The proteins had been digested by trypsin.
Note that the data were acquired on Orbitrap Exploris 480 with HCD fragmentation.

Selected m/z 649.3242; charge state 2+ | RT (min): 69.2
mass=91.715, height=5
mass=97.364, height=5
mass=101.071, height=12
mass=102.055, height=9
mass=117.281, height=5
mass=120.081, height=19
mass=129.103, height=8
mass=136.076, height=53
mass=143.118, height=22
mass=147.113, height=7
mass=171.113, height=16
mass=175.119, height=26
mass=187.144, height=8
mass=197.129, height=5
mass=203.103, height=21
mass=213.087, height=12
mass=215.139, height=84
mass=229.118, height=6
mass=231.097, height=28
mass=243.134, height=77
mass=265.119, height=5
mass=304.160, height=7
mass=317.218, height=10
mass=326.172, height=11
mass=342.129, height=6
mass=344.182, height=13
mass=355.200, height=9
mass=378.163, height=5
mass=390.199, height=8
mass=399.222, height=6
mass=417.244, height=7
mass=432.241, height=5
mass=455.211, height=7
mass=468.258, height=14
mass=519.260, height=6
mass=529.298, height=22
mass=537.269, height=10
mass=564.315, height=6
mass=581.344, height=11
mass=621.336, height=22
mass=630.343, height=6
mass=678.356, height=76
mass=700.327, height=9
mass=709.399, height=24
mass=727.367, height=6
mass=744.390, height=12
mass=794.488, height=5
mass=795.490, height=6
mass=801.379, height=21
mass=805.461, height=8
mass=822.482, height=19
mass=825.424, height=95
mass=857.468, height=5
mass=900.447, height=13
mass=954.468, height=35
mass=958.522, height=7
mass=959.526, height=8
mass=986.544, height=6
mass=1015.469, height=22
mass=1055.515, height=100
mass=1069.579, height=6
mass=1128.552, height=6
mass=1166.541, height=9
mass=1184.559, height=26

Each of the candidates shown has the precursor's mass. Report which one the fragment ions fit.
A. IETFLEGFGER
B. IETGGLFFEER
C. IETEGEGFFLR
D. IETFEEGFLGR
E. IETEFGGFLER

E, IETEFGGFLER.

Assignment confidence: 99%
Annotated peaks: y1 at 175.119, y2 at 304.160, y3 at 417.244, y4 at 564.315, y5 at 621.336, y6 at 678.356, y7 at 825.424, y8 at 954.468, y9 at 1055.515, y10 at 1184.559, b2 at 243.134, b3 at 344.182, y9-H2O^2 at 519.260, y10-H2O at 1166.541, b3-H2O at 326.172, b4-H2O at 455.211, a2 at 215.139, int(ET-CO) at 203.103, int(ET-H2O) at 213.087, int(ET) at 231.097, int(TEF) at 378.163, E immonium at 102.055, F immonium at 120.081
Apparently also in the isolation window: GLIDVTYFNEK, charge 2, m/z 649.83; its peaks: y1 at 147.113, b2 at 171.113, y3 at 390.199, b4 at 399.222, y4 at 537.269, y5 at 700.327, y6 at 801.379, y7 at 900.447, y8 at 1015.469, y9 at 1128.552